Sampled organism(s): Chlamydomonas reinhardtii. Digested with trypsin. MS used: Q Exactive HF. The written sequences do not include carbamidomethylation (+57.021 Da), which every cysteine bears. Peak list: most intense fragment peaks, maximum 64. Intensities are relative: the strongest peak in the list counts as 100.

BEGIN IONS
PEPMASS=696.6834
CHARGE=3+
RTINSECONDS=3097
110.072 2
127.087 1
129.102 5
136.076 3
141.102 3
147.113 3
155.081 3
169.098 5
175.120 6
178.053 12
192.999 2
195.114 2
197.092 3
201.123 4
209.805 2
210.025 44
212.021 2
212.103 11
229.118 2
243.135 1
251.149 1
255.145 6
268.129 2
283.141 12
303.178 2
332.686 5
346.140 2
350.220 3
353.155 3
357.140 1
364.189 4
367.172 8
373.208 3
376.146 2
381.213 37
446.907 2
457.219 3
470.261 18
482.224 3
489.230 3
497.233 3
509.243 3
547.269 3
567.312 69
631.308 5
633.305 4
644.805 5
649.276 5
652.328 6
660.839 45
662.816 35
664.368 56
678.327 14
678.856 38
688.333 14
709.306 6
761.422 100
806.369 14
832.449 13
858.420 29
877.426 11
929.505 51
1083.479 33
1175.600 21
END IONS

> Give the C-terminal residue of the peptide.
K (lysine).

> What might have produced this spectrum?
SLTM(ox)ASGAAAPGGAPAPPPPPEK - 0.99

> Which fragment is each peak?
{"127.087": "int(PG-CO)", "129.102": "y1-H2O", "141.102": "int(AP-CO)", "147.113": "y1", "155.081": "int(PG)", "169.098": "int(AP)", "195.114": "int(PP)", "201.123": "b2", "212.103": "int(PGG)", "283.141": "int(APGG)", "332.686": "y6++", "373.208": "y3", "381.213": "y7++", "470.261": "y4", "567.312": "y5", "664.368": "y6", "761.422": "y7", "806.369": "b9", "832.449": "y8", "929.505": "y9"}

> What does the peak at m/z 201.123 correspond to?
It is b2 at m/z 201.123: the first 2 residues (SL), charge 1+.

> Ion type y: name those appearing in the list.
y1, y3, y4, y5, y6, y7, y8 and y9.

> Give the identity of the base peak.
m/z 761.422 is labelled y7, which refers to the last 7 residues (PPPPPEK), charge 1+.

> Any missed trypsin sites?
No.